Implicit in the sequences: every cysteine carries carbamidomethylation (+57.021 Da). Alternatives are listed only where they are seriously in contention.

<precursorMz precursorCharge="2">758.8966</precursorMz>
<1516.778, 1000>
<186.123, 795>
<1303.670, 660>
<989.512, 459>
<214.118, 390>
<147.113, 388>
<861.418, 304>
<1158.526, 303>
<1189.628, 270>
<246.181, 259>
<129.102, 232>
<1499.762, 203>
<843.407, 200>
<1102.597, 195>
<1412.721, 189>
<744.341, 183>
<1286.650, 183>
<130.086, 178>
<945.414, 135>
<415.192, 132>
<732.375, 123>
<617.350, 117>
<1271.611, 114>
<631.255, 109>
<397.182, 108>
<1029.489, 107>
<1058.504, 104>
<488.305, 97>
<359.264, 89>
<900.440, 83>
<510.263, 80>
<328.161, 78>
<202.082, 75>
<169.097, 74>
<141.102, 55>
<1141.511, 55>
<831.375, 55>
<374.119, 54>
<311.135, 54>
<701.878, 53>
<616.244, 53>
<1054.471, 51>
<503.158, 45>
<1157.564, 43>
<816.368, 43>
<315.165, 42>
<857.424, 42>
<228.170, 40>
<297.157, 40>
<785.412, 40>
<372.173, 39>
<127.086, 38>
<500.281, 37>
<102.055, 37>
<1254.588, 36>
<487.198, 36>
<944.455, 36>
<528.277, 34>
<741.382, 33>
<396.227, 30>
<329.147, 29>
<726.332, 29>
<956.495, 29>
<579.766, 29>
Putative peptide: NVNSLKEDEELVK
Reliability: very high
Also possible: -
Formula: C64H109N17O25; Calculated mass: 1515.7781 Da; Mass error: +0.4 ppm; Explained intensity: 82%; Cleavages seen: 12 of 12; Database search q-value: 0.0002; Observed mass: 1515.779 Da
Peak assignments: {"parent": 1516.78, "a2": 186.12, "y11": 1303.67, "y8": 989.51, "b2": 214.12, "y1": 147.11, "y7": 861.42, "b10": 1158.53, "y10": 1189.63, "y2": 246.18, "y1-H2O": 129.10, "y7-H2O": 843.41, "y9": 1102.60, "y11-NH3": 1286.65, "y1-NH3": 130.09, "b4": 415.19, "y6": 732.38, "y5": 617.35, "b11": 1271.61, "b4-H2O": 397.18, "b9": 1029.49, "y4": 488.31, "y3": 359.26, "b8": 900.44, "b5-H2O": 510.26, "b3": 328.16, "int. NS": 202.08, "int. EDE": 374.12, "b3-NH3": 311.14, "y12^2": 701.88, "int. EDEE": 503.16, "int. NSL": 315.17, "y2-H2O": 228.17, "int. NSL-H2O": 297.16, "b7": 785.41, "int. EEL": 372.17, "a5": 500.28, "imm E": 102.06, "b11-NH3": 1254.59, "b5": 528.28, "b10^2": 579.77}

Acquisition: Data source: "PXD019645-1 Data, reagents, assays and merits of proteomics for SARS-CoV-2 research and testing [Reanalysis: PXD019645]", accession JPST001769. Protease for the digest: trypsin. Spectrometer: Orbitrap Fusion Lumos.